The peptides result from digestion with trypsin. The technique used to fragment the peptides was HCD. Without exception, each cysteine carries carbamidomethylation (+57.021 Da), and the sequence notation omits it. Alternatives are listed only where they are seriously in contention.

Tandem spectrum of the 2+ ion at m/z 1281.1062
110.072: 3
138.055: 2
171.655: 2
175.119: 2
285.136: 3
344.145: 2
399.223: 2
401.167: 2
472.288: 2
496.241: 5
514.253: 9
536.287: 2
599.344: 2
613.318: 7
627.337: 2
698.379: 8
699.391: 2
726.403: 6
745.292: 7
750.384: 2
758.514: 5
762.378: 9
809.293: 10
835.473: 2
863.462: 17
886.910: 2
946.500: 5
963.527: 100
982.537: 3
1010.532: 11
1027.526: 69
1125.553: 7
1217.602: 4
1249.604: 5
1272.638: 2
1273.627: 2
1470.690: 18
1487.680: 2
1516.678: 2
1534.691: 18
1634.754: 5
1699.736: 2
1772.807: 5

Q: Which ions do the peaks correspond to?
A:
175.119: y(1) +R
536.287: y(4) +TLM[+15.9949]
762.378: y(6) +PE
1027.526: y(9) +PPA
399.223: b(4)
514.253: b(5) +D
627.337: b(6) +L
726.403: b(7) +V
863.462: b(8) +H
1010.532: b(9) +F
1125.553: b(10) +D
1272.638: b(11) +F
1534.691: b(13) +M[+15.9949]D
472.288: y(4)-CH4SO
963.527: y(9)-CH4SO
1487.680: y(13)-CH4SO
1634.754: y(14)-CH4SO
496.241: b(5)-H2O
1470.690: b(13)-CH4SO
1516.678: b(13)-H2O
599.344: a(6)
835.473: a(8)
982.537: a(9)
285.136: internal HF
344.145: internal IDD
401.167: internal GIDD
110.072: imm(H)

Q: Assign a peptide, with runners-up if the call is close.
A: LGIDDLVHFDFM[+15.9949]DPPAPETLM[+15.9949]R (almost certain, 99%)

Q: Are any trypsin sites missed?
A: No missed sites.

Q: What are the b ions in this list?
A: b4, b5, b6, b7, b8, b9, b10, b11 and b13.

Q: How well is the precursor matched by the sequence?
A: By calculation the m/z is 1281.1062, which means an error of 0.0 ppm.

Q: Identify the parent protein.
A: ATP-dependent RNA helicase DHX15 (DHX15, O43143, Homo sapiens), residues 517 to 538; it is shared, with other genes numbering 7.